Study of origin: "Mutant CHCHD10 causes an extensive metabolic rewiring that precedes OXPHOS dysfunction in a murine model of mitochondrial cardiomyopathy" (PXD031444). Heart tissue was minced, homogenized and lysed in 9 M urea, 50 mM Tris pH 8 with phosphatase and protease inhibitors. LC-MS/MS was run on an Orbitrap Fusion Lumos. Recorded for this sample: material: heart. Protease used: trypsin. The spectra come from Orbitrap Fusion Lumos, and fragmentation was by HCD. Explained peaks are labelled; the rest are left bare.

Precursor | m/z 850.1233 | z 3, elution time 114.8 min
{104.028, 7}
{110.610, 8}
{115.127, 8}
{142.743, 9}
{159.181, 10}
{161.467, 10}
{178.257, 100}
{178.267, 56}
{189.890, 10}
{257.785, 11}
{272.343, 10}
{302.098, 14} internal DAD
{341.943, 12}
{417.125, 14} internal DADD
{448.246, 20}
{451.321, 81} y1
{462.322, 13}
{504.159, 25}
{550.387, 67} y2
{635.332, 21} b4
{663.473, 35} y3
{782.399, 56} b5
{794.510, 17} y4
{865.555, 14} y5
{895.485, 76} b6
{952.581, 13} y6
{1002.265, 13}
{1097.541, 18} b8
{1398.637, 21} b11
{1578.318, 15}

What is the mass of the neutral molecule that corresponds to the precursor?
By the relation M = (m/z − 1.00728) × 3, M is 2547.348 Da.

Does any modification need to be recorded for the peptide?
Yes: a TMTpro tag on the N-terminus and a TMTpro tag on K19.

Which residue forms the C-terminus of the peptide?
K, that is, lysine.

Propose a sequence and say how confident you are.
(tmtpro)-DGGTFISDADDVVSAMIVK(tmtpro)
How sure: 0.99